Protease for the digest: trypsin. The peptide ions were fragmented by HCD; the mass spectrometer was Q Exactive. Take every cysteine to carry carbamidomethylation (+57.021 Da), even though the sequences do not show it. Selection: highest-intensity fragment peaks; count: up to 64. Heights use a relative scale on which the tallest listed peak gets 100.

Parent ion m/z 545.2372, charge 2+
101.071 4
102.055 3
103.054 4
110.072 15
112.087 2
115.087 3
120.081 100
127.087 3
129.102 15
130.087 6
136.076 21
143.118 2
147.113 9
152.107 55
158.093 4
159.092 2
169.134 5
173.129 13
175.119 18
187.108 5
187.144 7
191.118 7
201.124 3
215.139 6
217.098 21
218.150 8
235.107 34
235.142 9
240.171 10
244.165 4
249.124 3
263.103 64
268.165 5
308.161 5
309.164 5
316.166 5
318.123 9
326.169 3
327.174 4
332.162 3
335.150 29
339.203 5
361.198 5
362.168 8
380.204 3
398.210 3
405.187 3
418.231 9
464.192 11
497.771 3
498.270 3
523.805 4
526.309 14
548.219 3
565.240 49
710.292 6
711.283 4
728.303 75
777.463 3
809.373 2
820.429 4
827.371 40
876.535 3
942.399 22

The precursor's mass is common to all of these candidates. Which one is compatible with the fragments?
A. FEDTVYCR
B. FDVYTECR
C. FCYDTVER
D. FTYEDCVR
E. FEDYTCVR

B fits best. b and y ions matched to peaks: 3 for A, 9 for B, 2 for C, 3 for D and 2 for E.

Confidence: 99%
Interpreted peaks:
m/z 102.055: imm E
m/z 112.087: imm R-17
m/z 120.081: imm F
m/z 136.076: imm Y
m/z 158.093: y1-17
m/z 175.119: y1
m/z 235.107: a2
m/z 263.103: b2
m/z 318.123: y2-17
m/z 335.150: y2
m/z 362.168: b3
m/z 405.187: y6-18(2+)
m/z 464.192: y3
m/z 548.219: y4-17
m/z 565.240: y4
m/z 710.292: y5-18
m/z 711.283: y5-17
m/z 728.303: y5
m/z 827.371: y6
m/z 942.399: y7